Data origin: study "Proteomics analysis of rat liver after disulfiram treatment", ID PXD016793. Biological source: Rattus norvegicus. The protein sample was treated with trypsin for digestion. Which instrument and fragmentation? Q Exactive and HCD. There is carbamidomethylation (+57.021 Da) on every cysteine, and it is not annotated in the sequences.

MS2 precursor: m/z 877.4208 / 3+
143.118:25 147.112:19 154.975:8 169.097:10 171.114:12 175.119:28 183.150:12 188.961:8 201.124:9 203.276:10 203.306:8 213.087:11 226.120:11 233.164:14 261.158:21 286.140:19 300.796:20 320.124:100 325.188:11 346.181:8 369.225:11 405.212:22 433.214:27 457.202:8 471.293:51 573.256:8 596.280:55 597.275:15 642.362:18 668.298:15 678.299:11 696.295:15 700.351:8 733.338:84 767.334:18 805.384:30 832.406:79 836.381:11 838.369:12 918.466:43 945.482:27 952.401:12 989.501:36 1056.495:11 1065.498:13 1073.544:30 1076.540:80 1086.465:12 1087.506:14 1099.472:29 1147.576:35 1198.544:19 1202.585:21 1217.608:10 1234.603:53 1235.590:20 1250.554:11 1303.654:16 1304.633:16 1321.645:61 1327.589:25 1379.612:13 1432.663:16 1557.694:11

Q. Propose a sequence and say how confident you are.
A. GIDSEGHAANFVETEQIVHYSGNR (prob. 0.90)

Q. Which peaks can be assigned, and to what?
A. {"y1": 175.119, "y3": 346.181, "y4": 433.214, "y5": 596.280, "y6": 733.338, "y7": 832.406, "y8": 945.482, "y9": 1073.544, "y10": 1202.585, "y11": 1303.654, "y12": 1432.663, "b2": 171.114, "b3": 286.140, "b7": 696.295, "b8": 767.334, "b9": 838.369, "b10": 952.401, "b11": 1099.472, "b12": 1198.544, "b13": 1327.589, "b15": 1557.694, "y19-NH3++": 1056.495, "a2": 143.118, "a7": 668.298}

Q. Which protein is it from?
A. Phosphatidylinositol-3-phosphatase SAC1 (Sacm1l, Q9ES21), residues 227 to 250.

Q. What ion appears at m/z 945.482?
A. m/z 945.482 is labelled y8, which refers to the last 8 residues (IVHYSGNR), charge 1+.

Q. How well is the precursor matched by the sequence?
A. The theoretical m/z is 877.4125, which gives an error of +9.4 ppm.